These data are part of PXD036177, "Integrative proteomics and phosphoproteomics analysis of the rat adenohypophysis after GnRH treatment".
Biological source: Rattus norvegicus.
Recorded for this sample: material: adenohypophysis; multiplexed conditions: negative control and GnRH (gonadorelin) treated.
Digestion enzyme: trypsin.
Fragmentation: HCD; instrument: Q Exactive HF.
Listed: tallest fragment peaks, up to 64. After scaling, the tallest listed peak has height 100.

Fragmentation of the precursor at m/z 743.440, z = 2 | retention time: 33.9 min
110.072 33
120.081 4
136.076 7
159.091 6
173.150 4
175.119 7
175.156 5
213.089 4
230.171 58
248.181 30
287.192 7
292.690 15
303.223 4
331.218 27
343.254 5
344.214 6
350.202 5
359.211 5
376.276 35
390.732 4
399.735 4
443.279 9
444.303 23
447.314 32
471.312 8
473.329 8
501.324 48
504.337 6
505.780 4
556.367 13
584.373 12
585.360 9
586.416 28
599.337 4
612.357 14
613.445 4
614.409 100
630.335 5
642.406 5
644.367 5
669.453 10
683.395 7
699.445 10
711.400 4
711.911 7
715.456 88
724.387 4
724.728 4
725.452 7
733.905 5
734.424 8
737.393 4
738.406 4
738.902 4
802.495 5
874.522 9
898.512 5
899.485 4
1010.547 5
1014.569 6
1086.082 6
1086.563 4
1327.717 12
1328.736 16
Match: [TMT6plex]-GPLDLQEQK[TMT6plex], probability 90%
Modifications: a TMT 6/10/11-plex tag on the N-terminus and a TMT 6/10/11-plex tag on K9 | Chemical formula: C60[13C]8H114N14[15N]2O20 | Monoisotopic mass: 1484.8604 Da | Intensity explained: 15% | Protein's organism: Rattus norvegicus
What each peak is:
mz,ion
230.171,tag ion
287.192,b1
376.276,y1
504.337,y2
612.357,b4
874.522,y5